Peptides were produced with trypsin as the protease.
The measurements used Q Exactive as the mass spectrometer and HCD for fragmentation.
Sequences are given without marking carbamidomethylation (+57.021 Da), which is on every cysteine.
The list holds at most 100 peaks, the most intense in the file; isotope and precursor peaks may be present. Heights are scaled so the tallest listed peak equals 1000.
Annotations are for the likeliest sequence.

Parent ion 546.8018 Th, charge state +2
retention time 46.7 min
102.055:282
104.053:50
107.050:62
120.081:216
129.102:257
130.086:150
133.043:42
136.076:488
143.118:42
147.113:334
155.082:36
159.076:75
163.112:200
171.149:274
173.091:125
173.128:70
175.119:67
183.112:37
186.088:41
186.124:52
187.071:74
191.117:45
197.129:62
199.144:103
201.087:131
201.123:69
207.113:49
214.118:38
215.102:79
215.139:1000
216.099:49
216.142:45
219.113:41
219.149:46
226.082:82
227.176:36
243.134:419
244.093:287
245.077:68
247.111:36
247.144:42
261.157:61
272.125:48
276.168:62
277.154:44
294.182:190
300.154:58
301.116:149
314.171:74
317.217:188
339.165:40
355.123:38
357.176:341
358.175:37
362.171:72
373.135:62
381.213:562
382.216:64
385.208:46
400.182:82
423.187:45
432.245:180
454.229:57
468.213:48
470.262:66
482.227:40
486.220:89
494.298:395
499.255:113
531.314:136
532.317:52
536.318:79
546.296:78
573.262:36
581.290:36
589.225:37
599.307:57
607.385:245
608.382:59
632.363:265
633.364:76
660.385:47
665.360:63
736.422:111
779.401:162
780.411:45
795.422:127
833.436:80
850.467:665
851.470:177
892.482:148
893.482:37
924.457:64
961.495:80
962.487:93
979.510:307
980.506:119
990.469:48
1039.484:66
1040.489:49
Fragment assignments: 102.055 immonium E, 120.081 immonium F, 129.102 y(1)-H2O, 130.086 y(1)-NH3, 147.113 y(1), 173.128 internal IS-CO, 183.112 internal IS-H2O, 201.123 internal IS, 215.139 a(2), 216.099 internal EN-CO, 216.142 a(2) M+1, 226.082 internal EN-H2O, 227.176 internal II, 243.134 b(2), 244.093 internal EN, 276.168 y(2)-H2O, 277.154 y(2)-NH3, 294.182 y(2), 339.165 b(3)-H2O, 355.123 internal ENE-H2O, 357.176 b(3), 373.135 internal ENE, 381.213 y(3), 382.216 y(3) M+1, 468.213 b(4)-H2O, 470.262 internal NEII, 486.220 b(4), 494.298 y(4), 581.290 b(5)-H2O, 599.307 b(5), 607.385 y(5), 736.422 y(6), 833.436 y(7)-NH3, 850.467 y(7), 851.470 y(7) M+1, 961.495 y(8)-H2O, 962.487 y(8)-NH3, 979.510 y(8), 980.506 y(8) M+1
Match: LENEIISFK - 99%
Mods: none
Formula: C50H81N11O16
Calculated monoisotopic mass: 1091.5863 Da
Share of listed intensity explained: 58%
Cleavages seen: 8 of 8
Precursor neutral mass: 1091.589 Da
Stretches of unproven order: none
Probable second peptide in the scan: VVDANVDEYTVDGLK [z=3] - 199.144 b(2), 314.171 b(3), 317.217 y(3), 385.208 b(4), 432.245 y(4), 531.314 y(5), 632.363 y(6), 795.422 y(7)